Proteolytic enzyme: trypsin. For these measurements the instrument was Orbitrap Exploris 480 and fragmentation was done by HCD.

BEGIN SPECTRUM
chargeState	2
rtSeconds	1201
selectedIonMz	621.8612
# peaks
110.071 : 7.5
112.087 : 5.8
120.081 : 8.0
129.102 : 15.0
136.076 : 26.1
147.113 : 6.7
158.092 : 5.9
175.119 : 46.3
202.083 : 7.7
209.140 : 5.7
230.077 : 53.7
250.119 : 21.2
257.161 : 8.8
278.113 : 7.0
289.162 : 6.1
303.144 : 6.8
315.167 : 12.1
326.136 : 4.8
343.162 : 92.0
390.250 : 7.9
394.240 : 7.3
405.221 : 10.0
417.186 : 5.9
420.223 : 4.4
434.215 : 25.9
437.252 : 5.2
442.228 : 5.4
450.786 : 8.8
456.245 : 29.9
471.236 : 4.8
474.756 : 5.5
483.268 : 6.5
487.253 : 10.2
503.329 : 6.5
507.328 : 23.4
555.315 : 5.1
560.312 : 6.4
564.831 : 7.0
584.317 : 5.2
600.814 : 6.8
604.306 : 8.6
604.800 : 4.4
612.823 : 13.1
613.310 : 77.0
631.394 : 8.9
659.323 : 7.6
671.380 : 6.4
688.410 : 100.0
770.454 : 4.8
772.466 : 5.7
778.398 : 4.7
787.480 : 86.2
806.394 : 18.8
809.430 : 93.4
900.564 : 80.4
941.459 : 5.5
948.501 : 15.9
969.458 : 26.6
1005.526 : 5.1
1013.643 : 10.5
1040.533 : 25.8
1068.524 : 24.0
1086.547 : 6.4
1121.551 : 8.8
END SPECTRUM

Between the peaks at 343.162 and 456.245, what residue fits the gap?
With a residue mass of 113.084, leucine or isoleucine (L/I) matches the gap of 113.083.

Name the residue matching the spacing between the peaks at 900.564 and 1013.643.
Subtraction gives 113.079, which matches the residue mass of leucine or isoleucine (L/I) (113.084).

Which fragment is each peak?
ion	m/z
R-NH3 immonium	112.087
y1-H2O	129.102
y1	147.113
a2	202.083
b2	230.077
a3	315.167
b3-NH3	326.136
b3	343.162
y3	390.250
y7++	394.240
y8++	450.786
b4	456.245
y4	503.329
y9++	507.328
b5	555.315
y5	631.394
y6-NH3	671.380
y6	688.410
y7-NH3	770.454
y7	787.480
y8	900.564
y9	1013.643

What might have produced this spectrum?
NDILVGQISRK [high, 99%]

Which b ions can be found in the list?
b2, b3, b4 and b5.